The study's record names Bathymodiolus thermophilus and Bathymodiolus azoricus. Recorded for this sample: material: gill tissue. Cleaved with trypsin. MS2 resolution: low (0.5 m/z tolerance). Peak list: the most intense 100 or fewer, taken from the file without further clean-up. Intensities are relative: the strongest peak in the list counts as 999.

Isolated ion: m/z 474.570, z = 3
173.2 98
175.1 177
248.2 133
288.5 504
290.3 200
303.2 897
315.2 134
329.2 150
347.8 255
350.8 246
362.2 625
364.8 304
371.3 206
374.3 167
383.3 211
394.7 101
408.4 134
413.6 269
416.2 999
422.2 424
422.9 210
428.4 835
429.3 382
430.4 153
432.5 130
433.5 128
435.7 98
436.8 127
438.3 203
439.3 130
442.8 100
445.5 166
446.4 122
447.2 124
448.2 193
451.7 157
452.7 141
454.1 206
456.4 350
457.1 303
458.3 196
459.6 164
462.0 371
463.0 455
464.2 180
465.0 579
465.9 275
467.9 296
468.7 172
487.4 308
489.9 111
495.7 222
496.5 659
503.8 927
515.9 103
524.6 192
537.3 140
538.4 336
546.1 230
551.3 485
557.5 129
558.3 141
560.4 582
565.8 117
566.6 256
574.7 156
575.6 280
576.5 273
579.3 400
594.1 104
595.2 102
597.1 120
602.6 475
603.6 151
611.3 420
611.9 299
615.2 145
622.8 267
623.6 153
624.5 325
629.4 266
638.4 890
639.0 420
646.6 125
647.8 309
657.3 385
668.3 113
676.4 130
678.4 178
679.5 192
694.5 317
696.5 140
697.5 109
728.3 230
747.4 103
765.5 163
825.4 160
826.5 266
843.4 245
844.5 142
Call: YHWAVADYLQR 99%
Chemical formula: C67H92N18O17
Monoisotopic mass: 1420.6888 Da
Matched intensity: 28%
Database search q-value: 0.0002
Peak assignments:
175.1 → y1
303.2 → y2
329.2 → b5++
347.8 → y5++
364.8 → b6++
383.3 → y6++
416.2 → y3
422.2 → b7++
487.4 → b3
503.8 → b8++
558.3 → b4
560.4 → b9++
579.3 → y4
624.5 → b10++
657.3 → b5
694.5 → y5
728.3 → b6
765.5 → y6
843.4 → b7
844.5 → b7 13C